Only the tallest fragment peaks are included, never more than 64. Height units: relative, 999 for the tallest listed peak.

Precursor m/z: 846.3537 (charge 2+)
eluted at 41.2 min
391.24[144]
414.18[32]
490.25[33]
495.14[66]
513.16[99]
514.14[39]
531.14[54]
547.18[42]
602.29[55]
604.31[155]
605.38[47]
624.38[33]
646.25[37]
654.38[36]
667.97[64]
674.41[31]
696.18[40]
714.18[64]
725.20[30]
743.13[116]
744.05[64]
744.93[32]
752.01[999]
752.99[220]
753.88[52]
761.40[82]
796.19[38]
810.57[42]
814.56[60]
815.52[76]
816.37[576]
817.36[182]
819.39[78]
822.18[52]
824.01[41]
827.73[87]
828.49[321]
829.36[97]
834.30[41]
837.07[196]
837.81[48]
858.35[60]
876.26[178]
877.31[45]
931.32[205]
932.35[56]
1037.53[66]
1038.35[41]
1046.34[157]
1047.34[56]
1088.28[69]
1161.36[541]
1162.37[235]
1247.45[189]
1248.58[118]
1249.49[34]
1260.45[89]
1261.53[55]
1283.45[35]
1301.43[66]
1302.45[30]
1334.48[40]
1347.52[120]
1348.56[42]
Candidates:
- ADGTSVDDDPDGGVSER	almost certain
PTMs: none; Formula: C65H102N20O33; Calculated mass: 1690.6918 Da; Cleavages seen: 10 of 16; Protein match: ATP-binding cassette sub-family D member 2 (A0A8W8LSS2); Residues: 371-387; Protein's organism: Magallana gigas
Fragment assignments:
391.24[144] = y3
414.18[32] = b5-H2O
490.25[33] = y4
495.14[66] = n/a
513.16[99] = b6-H2O
514.14[39] = b6-H2O iso1
531.14[54] = b6
547.18[42] = y5
602.29[55] = n/a
604.31[155] = y6
605.38[47] = y6 iso1
624.38[33] = n/a
646.25[37] = b7
654.38[36] = n/a
667.97[64] = n/a
674.41[31] = y13++
696.18[40] = n/a
714.18[64] = n/a
725.20[30] = n/a
743.13[116] = n/a
744.05[64] = n/a
744.93[32] = n/a
752.01[999] = n/a
752.99[220] = n/a
753.88[52] = n/a
761.40[82] = b8
796.19[38] = n/a
810.57[42] = n/a
814.56[60] = n/a
815.52[76] = n/a
816.37[576] = y8
817.36[182] = y8 iso1
819.39[78] = n/a
822.18[52] = n/a
824.01[41] = n/a
827.73[87] = n/a
828.49[321] = n/a
829.36[97] = n/a
834.30[41] = n/a
837.07[196] = precursor-H2O++
837.81[48] = n/a
858.35[60] = b9-H2O
876.26[178] = b9
877.31[45] = b9 iso1
931.32[205] = y9
932.35[56] = y9 iso1
1037.53[66] = n/a
1038.35[41] = n/a
1046.34[157] = y10
1047.34[56] = y10 iso1
1088.28[69] = b11
1161.36[541] = y11
1162.37[235] = y11 iso1
1247.45[189] = n/a
1248.58[118] = n/a
1249.49[34] = n/a
1260.45[89] = y12
1261.53[55] = y12 iso1
1283.45[35] = b14-H2O
1301.43[66] = b14
1302.45[30] = b14 iso1
1334.48[40] = n/a
1347.52[120] = y13
1348.56[42] = y13 iso1

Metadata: Biological source: Magallana gigas. Sample conditions: material: gill mitochondria; extract: phosphoprotein-enriched mitochondrial proteins. The proteins were cleaved with trypsin. Method used for fragmentation: CID. Fragment m/z values are accurate only to about 0.5.